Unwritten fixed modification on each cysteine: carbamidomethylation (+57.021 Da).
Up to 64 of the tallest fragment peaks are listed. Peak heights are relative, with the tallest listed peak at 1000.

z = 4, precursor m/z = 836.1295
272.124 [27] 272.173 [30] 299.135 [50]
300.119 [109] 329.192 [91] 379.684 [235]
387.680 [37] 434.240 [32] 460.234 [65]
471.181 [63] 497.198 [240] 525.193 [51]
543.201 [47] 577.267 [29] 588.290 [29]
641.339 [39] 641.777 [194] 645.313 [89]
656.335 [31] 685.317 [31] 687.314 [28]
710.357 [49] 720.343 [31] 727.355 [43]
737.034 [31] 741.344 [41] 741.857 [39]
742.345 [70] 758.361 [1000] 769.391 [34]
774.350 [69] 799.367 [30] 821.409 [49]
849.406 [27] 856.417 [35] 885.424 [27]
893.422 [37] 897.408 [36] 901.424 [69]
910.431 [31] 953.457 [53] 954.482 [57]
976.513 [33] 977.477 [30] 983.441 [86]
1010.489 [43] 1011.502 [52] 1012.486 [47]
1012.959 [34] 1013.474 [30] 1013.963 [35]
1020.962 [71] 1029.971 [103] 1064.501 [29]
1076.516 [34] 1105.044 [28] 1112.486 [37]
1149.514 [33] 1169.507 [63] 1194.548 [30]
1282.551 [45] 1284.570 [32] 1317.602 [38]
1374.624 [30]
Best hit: GFSGLDGAKGDAGP[Oxidation]AGPKGEP[Oxidation]GSP[Oxidation]GENGAP[Oxidation]GQMGPR
Probability: 0.25
Runners-up: GFSGLDGAKGDAGP[Oxidation]AGP[Oxidation]KGEP[Oxidation]GSPGENGAP[Oxidation]GQMGPR - 0.05; none of these - 0.70
The peaks do not settle the modification site.
Precursor neutral mass: 3340.489 Da
What each peak is for the leading candidate:
mz,ion
272.173,y2+
299.135,internal P[Oxidation]GQ
300.119,internal GEP[Oxidation]
329.192,y3+
379.684,y7++
460.234,y4+
471.181,internal P[Oxidation]GENG
577.267,b6+
588.290,y5+
641.777,y13-NH3++
645.313,y6+
687.314,b8-H2O+
741.344,y7-NH3+
758.361,y7+
893.422,b20++
983.441,y10-NH3+
1012.959,y21++
1013.474,b23-NH3++
1112.486,y11-NH3+
1169.507,y12-NH3+
1282.551,y13-NH3+
1317.602,b15+
1374.624,b16+

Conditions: The biological material was derived from Homo sapiens. Sample conditions: material: dermis (de-epithelialized skin); extract: 4 M guanidine hydrochloride (integral ECM fraction). Digestion protease: trypsin. The spectra were recorded on Q Exactive.